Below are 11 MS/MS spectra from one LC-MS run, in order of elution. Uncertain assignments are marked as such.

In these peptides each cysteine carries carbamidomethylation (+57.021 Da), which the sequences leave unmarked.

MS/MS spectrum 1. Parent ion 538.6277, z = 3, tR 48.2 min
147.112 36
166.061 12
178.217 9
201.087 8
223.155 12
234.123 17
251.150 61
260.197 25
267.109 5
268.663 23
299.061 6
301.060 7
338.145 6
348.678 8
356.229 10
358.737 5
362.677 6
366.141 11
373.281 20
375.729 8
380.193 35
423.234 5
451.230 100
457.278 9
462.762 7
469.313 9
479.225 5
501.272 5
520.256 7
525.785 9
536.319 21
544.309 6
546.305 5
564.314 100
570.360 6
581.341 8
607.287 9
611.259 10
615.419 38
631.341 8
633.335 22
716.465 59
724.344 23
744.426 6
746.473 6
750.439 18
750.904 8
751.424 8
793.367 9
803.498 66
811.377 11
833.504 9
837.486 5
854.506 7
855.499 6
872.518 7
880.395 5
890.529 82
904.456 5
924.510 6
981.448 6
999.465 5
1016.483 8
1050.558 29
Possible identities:
  LHEAICSSTK(gg)LLK, probability 99%
PTMs: a diglycine remnant of ubiquitin on K10
Matched intensity: 75%
Protein: E3 ubiquitin-protein ligase RNF213 (RNF213, Q63HN8)
Location: 851-863
Observed mass: 1612.861 Da
Peaks accounted for:
* 147.112 = y1
* 260.197 = y2
* 373.281 = y3
* 615.419 = y4
* 716.465 = y5
* 358.737 = y5^2+
* 803.498 = y6
* 890.529 = y7
* 1050.558 = y8
* 525.785 = y8^2+
* 251.150 = b2
* 380.193 = b3
* 451.230 = b4
* 564.314 = b5
* 724.344 = b6
* 362.677 = b6^2+
* 811.377 = b7
* 999.465 = b9
* 872.518 = y7-18
* 546.305 = b5-18
* 793.367 = b7-18
* 880.395 = b8-18
* 981.448 = b9-18
* 223.155 = a2
* 423.234 = a4
* 536.319 = a5
* 201.087 = internal-EA
* 267.109 = internal-HE
* 338.145 = internal-HEA
* 356.229 = internal-K(gg)L
* 457.278 = internal-TK(gg)L
* 469.313 = internal-K(gg)LL
* 544.309 = internal-STK(gg)L
* 570.360 = internal-TK(gg)LL

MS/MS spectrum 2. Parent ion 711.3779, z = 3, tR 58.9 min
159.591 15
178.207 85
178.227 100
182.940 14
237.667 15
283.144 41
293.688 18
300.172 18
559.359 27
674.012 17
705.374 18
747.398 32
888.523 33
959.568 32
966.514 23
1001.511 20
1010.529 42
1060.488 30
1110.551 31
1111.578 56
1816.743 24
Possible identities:
  LSSEQEKEEIASK(gg)SALLR, probability 90%
PTMs: a diglycine remnant of ubiquitin on K13
Matched intensity: 27%
Protein: Kinesin-like protein KIF20B (KIF20B, Q96Q89)
Location: 204-221
Observed mass: 2131.112 Da
Peaks accounted for:
* 559.359 = y5
* 888.523 = y7
* 959.568 = y8
* 966.514 = y16^2+
* 1060.488 = b9
* 1001.511 = y17-17^2+
* 705.374 = parent-18^3+

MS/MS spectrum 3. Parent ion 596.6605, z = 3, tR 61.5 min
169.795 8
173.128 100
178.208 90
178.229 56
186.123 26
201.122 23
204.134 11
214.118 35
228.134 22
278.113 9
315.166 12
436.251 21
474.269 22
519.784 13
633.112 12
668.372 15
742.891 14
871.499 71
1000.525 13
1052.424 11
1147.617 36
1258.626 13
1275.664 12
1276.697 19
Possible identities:
  TVNVVQFEPSK(gg)GAIGK, probability 90%
PTMs: a diglycine remnant of ubiquitin on K11
Matched intensity: 65%
Protein: Glycine--tRNA ligase (GARS1, P41250)
Location: 491-506
Observed mass: 1786.960 Da
Peaks accounted for:
* 204.134 = y2
* 871.499 = y8
* 436.251 = y8^2+
* 1000.525 = y9
* 1147.617 = y10
* 1275.664 = y11
* 201.122 = b2
* 315.166 = b3
* 186.123 = y2-18
* 1258.626 = y11-17
* 173.128 = a2
* 214.118 = internal-VN
* 228.134 = internal-VQ
* 474.269 = internal-VVQF
* 668.372 = internal-PSK(gg)GAI

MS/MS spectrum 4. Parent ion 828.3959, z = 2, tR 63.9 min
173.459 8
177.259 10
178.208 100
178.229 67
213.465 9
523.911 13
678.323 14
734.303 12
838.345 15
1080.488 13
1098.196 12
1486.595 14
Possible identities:
  GYIK(gg)ELCFSPDGR, probability 90%
PTMs: a diglycine remnant of ubiquitin on K4
Matched intensity: 14%
Protein: DDB1- and CUL4-associated factor 10 (DCAF10, Q5QP82)
Location: 473-485
Observed mass: 1654.777 Da
Peaks accounted for:
* 678.323 = y6
* 838.345 = y7
* 1080.488 = y9

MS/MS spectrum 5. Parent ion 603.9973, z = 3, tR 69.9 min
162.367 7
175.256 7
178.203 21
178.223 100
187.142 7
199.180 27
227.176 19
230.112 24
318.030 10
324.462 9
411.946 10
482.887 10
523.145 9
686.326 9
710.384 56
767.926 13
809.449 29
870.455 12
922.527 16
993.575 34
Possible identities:
  LLETCSIALVGK(gg)YTK, probability 85%
PTMs: a diglycine remnant of ubiquitin on K12
Matched intensity: 44%
Protein: CTP synthase 1 (CTPS1, P17812)
Location: 295-309
Observed mass: 1808.970 Da
Peaks accounted for:
* 710.384 = y5
* 809.449 = y6
* 922.527 = y7
* 993.575 = y8
* 227.176 = b2
* 686.326 = b6-18
* 199.180 = a2

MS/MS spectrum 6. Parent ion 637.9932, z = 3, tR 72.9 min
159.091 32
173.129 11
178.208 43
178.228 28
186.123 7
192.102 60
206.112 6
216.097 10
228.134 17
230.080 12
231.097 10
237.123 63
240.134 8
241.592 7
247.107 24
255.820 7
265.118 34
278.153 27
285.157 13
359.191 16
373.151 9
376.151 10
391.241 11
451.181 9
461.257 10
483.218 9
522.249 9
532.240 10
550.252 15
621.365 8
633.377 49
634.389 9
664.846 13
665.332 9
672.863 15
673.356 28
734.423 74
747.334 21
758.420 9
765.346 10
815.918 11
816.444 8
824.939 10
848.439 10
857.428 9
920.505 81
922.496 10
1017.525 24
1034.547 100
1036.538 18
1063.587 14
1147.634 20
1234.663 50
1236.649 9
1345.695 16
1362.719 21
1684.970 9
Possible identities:
  YTEGVQSLNWTK(gg)IMK, probability 99%
PTMs: a diglycine remnant of ubiquitin on K12
Matched intensity: 67%
Protein: FACT complex subunit SPT16 (SUPT16H, Q9Y5B9)
Location: 893-907
Observed mass: 1910.958 Da
Peaks accounted for:
* 278.153 = y2
* 391.241 = y3
* 633.377 = y4
* 734.423 = y5
* 920.505 = y6
* 1034.547 = y7
* 1147.634 = y8
* 1234.663 = y9
* 1362.719 = y10
* 265.118 = b2
* 451.181 = b4
* 550.252 = b5
* 765.346 = b7
* 1017.525 = y7-17
* 1345.695 = y10-17
* 672.863 = y10-18^2+
* 673.356 = y10-17^2+
* 815.918 = y13-17^2+
* 247.107 = b2-18
* 376.151 = b3-18
* 532.240 = b5-18
* 747.334 = b7-18
* 237.123 = a2
* 216.097 = internal-QS
* 228.134 = internal-VQ
* 231.097 = internal-TE
* 285.157 = internal-GVQ
* 159.091 = immonium W

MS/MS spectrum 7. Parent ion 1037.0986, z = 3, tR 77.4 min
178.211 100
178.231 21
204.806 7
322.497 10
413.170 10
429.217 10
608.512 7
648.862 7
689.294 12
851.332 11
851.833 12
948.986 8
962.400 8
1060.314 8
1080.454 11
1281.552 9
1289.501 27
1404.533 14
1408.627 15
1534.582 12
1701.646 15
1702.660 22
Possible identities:
  MEK(gg)GEPYMSIQPAEDPDDYDDGFSMK, probability 60%
Observed mass: 3108.274 Da
Peaks accounted for:
* 962.400 = y8
* 1289.501 = y11
* 1404.533 = y12
* 1701.646 = y15
* 851.332 = y15^2+
* 689.294 = b5
* 1080.454 = b8
* 1408.627 = b11
* 413.170 = internal-PAED
* 851.833 = y15^2+ iso1
* 1702.660 = y15 iso1

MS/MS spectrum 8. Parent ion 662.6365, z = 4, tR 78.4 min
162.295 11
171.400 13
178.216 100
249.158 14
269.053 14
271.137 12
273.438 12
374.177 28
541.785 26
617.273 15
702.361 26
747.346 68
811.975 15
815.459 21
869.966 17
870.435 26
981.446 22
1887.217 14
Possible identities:
  IHVILAQK(gg)LQHINPLLPACLNK, probability 60%
Observed mass: 2646.517 Da
Peaks accounted for:
* 702.361 = y6
* 815.459 = y7
* 811.975 = b13^2+

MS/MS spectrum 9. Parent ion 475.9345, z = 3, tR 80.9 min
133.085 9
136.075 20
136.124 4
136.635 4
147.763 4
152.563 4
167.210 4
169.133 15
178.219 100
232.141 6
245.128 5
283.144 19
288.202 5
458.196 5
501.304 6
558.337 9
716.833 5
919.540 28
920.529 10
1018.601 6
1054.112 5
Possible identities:
  YFPVFEK(gg)ILR, probability 90%
PTMs: a diglycine remnant of ubiquitin on K7
Matched intensity: 32%
Protein: Glutathione S-transferase A4 (GSTA4, O15217)
Location: 132-141
Observed mass: 1424.782 Da
Peaks accounted for:
* 288.202 = y2
* 919.540 = y6
* 1018.601 = y7
* 558.337 = y8^2+
* 283.144 = a2
* 136.075 = immonium Y

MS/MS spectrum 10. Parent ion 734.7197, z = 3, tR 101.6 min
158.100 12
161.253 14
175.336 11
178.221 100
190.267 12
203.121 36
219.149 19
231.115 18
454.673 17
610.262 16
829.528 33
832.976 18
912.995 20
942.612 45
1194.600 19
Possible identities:
  MVFCPYYDAILSK(gg)ILVR, probability 90%
PTMs: a diglycine remnant of ubiquitin on K13
Matched intensity: 44%
Protein: T-complex protein 11-like protein 1 (TCP11L1, Q9NUJ3)
Location: 492-508
Observed mass: 2201.137 Da
Peaks accounted for:
* 829.528 = y6
* 942.612 = y7
* 832.976 = y13^2+
* 912.995 = y14^2+
* 231.115 = b2
* 203.121 = a2

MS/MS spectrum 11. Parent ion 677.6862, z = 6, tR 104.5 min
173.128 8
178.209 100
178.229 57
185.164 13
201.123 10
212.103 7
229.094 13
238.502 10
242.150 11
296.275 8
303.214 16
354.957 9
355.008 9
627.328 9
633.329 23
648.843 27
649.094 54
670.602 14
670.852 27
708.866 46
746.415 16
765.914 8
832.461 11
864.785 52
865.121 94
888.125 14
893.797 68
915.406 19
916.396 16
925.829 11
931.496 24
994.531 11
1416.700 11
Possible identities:
  NNWEK(gg)EIAAVISPELEHLDKTLPTMNNLISQDKR, probability 85%
  NNWEKEIAAVISPELEHLDK(gg)TLPTMNNLISQDKR, probability 5%
PTMs: a diglycine remnant of ubiquitin on K5
Matched intensity: 46%
Protein: E3 ubiquitin-protein ligase RNF213 (RNF213, Q63HN8)
Location: 4675-4708
Observed mass: 4060.074 Da
Peaks accounted for for the leading candidate:
* 303.214 = y2
* 633.329 = y5
* 746.415 = y6
* 708.866 = y12^2+
* 864.785 = y22^3+
* 893.797 = y23^3+
* 931.496 = y24^3+
* 229.094 = b2
* 915.406 = b6
* 242.150 = internal-AAV
* 865.121 = y22^3+ iso1

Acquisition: Sample: Homo sapiens. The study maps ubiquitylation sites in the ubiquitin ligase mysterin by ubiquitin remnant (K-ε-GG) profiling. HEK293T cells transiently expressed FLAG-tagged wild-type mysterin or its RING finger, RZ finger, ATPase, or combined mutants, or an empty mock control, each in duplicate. Sample details: strain: HEK293T; material: cells; genotype: mysterin RZ finger mutant (H4509A) overexpression; extract: K-ε-GG ubiquitin remnant peptide enrichment. For digestion, trypsin was used. Instrument and fragmentation method: Orbitrap Fusion Lumos, HCD.